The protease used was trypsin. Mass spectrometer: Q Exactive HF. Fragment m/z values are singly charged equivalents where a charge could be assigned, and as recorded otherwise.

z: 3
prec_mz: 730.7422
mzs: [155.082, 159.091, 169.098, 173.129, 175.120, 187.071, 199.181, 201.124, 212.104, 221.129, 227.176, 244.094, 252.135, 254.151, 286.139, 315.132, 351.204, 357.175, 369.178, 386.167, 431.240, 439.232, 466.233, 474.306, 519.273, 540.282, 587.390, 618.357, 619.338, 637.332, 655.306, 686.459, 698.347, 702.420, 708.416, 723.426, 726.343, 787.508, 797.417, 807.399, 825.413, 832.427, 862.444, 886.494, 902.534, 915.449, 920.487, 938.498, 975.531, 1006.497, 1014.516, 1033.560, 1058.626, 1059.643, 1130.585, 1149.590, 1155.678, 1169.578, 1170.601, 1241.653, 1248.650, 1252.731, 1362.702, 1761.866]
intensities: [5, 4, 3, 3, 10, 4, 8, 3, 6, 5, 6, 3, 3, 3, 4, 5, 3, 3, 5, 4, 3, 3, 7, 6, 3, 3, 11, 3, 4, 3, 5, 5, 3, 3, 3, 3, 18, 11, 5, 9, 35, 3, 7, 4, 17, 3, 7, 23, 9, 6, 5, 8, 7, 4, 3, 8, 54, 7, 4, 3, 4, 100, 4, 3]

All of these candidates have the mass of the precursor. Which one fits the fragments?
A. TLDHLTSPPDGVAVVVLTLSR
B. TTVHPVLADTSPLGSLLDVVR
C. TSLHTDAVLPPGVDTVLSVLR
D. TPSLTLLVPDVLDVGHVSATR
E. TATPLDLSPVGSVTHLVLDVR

Choice C (TSLHTDAVLPPGVDTVLSVLR). Count of matched b and y ions: 2 for A, 3 for B, 15 for C, 2 for D and 1 for E.

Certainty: secure
Assignments: 155.08 int(PG), 173.13 int(SL-CO), 175.12 y1, 187.07 int(DA), 201.12 int(SL), 252.14 int(PPG), 254.15 int(PGV), 286.14 int(DAV), 351.20 int(PPGV), 369.18 int(PGVD), 439.23 b4, 466.23 int(PPGVD), 474.31 y4, 540.28 b5, 587.39 y5, 618.36 y12-NH3^2+, 655.31 b6, 686.46 y6, 698.35 a7, 726.34 b7, 787.51 y7, 797.42 a8, 807.40 b8-H2O, 825.41 b8, 902.53 y8, 920.49 b9-H2O, 938.50 b9, 1058.63 y10, 1155.68 y11, 1252.73 y12